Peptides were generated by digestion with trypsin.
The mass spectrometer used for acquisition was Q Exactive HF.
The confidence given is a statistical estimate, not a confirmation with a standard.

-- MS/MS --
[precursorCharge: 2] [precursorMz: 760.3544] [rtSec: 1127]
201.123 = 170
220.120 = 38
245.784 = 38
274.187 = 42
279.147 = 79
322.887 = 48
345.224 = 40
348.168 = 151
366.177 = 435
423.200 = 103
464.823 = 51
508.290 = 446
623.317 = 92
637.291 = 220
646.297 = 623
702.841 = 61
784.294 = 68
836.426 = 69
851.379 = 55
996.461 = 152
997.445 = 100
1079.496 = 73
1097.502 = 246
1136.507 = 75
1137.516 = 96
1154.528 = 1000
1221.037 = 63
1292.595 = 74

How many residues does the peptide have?
13 residues long.

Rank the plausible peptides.
1. DIHGTC[Carbamidomethyl]NVDYAVR, probability 0.99

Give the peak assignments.
y2 = 274.187, y3 = 345.224, y4 = 508.290, y5 = 623.317, y7 = 836.426, y8 = 996.461, y9 = 1097.502, y10 = 1154.528, y11²⁺ = 646.297, y12²⁺ = 702.841, b3 = 366.177, b4 = 423.200, y9-H2O = 1079.496, y10-H2O = 1136.507, y11-H2O²⁺ = 637.291, b3-H2O = 348.168, a2 = 201.123, y10-H2O M+1 = 1137.516

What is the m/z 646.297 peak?
You are looking at y11²⁺ at m/z 646.297, which corresponds to the last 11 residues (HGTCNVDYAVR), charge 2+.

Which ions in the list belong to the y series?
y2, y3, y4, y5, y7, y8, y9, y10, y11 and y12.

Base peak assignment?
m/z 1154.528 is identified as y10, representing the last 10 residues (GTCNVDYAVR), charge 1+.

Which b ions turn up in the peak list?
b3 and b4.